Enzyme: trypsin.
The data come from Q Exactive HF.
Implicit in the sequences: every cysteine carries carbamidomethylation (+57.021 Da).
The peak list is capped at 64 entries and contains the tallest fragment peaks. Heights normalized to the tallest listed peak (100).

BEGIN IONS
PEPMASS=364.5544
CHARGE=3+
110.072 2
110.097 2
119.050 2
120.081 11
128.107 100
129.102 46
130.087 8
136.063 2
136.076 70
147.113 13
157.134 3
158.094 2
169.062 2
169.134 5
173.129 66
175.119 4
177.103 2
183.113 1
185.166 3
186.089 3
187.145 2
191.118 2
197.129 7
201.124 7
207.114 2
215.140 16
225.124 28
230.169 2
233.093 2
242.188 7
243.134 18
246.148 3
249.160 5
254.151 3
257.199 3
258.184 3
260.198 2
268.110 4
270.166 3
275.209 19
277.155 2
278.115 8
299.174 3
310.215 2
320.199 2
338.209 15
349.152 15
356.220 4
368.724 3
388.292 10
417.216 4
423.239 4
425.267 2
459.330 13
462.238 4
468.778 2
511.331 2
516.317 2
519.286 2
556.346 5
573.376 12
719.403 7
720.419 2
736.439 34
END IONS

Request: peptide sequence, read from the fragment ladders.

The precursor is at m/z 364.5544, its charge is 3+, and its neutral mass is 1090.641 Da.

y ladder as read from the C-terminus, with water plus a proton (19.018) as the base:
y1 147.113: +128.095 = K
y2 275.209: +128.096 = K
y3 388.292: +113.083 = L/I
y4 459.330: +71.038 = A
y5 573.376: +114.046 = N
y6 736.439: +163.063 = Y
Taking the last y ion from MH+ leaves 355.21 = a gap that this step does not resolve

b series, read from the N-terminus, starting from a proton (1.007):
b2 243.134: +242.127 = tentatively E + L/I, or K + N, order unknown
b3 356.220: +113.086 = L/I
b4 519.286: +163.066 = Y

Combined: <gap 242.127>LYNALKK. These steps give only the mass of each gap. Leu and Ile weigh the same, so both are written L.

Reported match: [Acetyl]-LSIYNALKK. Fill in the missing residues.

[Acetyl]-LS weighs 242.127, for the gap of 242.127.
Calculated mass 1090.639 Da; observed 1090.641 Da.

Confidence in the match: 0.85
Fragment assignments:
128.107: a1
129.102: y1-H2O
130.087: y1-NH3
136.076: immonium Y
147.113: y1
158.094: internal NA-CO
173.129: internal SI-CO
183.113: internal SI-H2O
186.089: internal NA
201.124: internal SI
215.140: a2
225.124: b2-H2O
230.169: y4(2+)
242.188: internal LK
243.134: b2
249.160: internal IY-CO
257.199: y2-H2O
258.184: y2-NH3
275.209: y2
277.155: internal IY
278.115: internal YN
299.174: internal NAL
338.209: b3-H2O
349.152: internal YNA
356.220: b3
368.724: y6(2+)
388.292: y3
425.267: y7(2+)
459.330: y4
462.238: internal IYNA
468.778: y8(2+)
519.286: b4
556.346: y5-NH3
573.376: y5
719.403: y6-NH3
736.439: y6